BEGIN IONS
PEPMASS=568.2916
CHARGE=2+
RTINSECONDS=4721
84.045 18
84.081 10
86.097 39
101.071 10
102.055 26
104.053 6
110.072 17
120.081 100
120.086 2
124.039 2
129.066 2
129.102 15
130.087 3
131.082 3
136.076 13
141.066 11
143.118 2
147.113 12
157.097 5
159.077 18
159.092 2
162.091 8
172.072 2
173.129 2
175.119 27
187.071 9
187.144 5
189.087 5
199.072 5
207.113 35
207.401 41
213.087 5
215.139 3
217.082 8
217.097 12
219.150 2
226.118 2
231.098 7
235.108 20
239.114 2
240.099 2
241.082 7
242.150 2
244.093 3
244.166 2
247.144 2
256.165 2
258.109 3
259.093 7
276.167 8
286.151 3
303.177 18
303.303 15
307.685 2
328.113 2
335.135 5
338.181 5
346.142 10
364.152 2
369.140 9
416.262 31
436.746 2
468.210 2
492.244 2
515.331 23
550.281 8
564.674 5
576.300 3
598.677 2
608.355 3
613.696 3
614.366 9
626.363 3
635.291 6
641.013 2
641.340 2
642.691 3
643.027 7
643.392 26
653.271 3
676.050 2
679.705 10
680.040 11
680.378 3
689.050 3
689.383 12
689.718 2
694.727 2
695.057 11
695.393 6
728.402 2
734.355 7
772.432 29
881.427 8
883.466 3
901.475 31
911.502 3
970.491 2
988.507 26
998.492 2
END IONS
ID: FSEEQVLQR [near certain]
Share of listed intensity explained: 57%; Bonds covered: 8 of 8; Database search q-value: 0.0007; Protein: Mdm2-binding protein (Mtbp, Q8BJS8)
What each peak is: 84.045 -> imm(E-H2O) | 86.097 -> imm(L/I) | 101.071 -> imm(Q) | 102.055 -> imm(E) | 120.081 -> imm(F) | 175.119 -> y1 | 189.087 -> internal-SE-CO | 199.072 -> internal-SE-H2O | 207.113 -> a2 | 217.082 -> internal-SE | 217.097 -> b2-H2O | 231.098 -> internal-EE-CO | 235.108 -> b2 | 240.099 -> internal-EQ-H2O | 241.082 -> internal-EE-H2O | 242.150 -> internal-LQ | 258.109 -> internal-EQ | 259.093 -> internal-EE | 286.151 -> y2-NH3 | 303.177 -> y2 | 346.142 -> b3-H2O | 364.152 -> b3 | 416.262 -> y3 | 515.331 -> y4 | 626.363 -> y5-NH3 | 643.392 -> y5 | 772.432 -> y6 | 883.466 -> y7-H2O | 901.475 -> y7 | 970.491 -> y8-H2O | 988.507 -> y8

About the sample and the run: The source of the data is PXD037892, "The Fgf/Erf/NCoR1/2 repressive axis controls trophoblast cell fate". The sample is from Mus musculus. Experimental condition: strain: TSGFP trophoblast stem cell line; material: trophoblast stem cells; genotype: Tbl1x-3xFlag overexpression; treatment: PD0325901; dose: 3 µM; extract: anti-FLAG co-immunoprecipitation of nuclear extract, on-bead digest; method: Q Exactive HF. Digest: trypsin. Peptides were fragmented with HCD.